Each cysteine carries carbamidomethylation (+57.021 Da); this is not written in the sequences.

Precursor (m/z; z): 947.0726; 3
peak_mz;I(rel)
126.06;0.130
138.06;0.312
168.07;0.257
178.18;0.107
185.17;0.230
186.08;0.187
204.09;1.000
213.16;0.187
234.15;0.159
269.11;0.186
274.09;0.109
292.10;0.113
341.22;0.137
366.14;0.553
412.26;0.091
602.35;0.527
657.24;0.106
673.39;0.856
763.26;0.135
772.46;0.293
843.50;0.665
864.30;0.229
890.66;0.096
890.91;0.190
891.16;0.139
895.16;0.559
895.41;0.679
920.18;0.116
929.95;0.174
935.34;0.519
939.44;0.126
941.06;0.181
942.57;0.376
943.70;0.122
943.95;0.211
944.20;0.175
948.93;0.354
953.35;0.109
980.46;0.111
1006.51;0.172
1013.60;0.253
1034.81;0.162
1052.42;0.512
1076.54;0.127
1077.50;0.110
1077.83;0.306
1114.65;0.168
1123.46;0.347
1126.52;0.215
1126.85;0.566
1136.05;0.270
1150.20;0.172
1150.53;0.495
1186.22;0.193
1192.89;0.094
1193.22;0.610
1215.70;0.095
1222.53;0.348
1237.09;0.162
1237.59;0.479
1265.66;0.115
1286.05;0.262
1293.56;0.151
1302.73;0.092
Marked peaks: y22^2 (1286.05); b2 +HM (269.11); prec-H2O^3 (941.06)
Proposed peptides: {"HMWFDNQIHEADTTEDQSGTSFDK": 0.25}
Neutral mass: 2838.196 Da

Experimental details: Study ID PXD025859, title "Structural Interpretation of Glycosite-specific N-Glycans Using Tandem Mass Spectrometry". Proteins reduced (DTT), alkylated (iodoacetamide), trypsin digested twice, desalted on C18/HLB; intact glycopeptides enriched by Oasis MAX and/or ZIC-HILIC in different orders; some treated with exoglycosidases; LC-MS/MS on Orbitrap Fusion Lumos with stepped collision energy. Recorded for this sample: organism: Mus musculus; material: brain; treatment: hexosaminidase. The digesting enzyme was trypsin. Note that the data were acquired on Orbitrap Fusion Lumos with HCD fragmentation.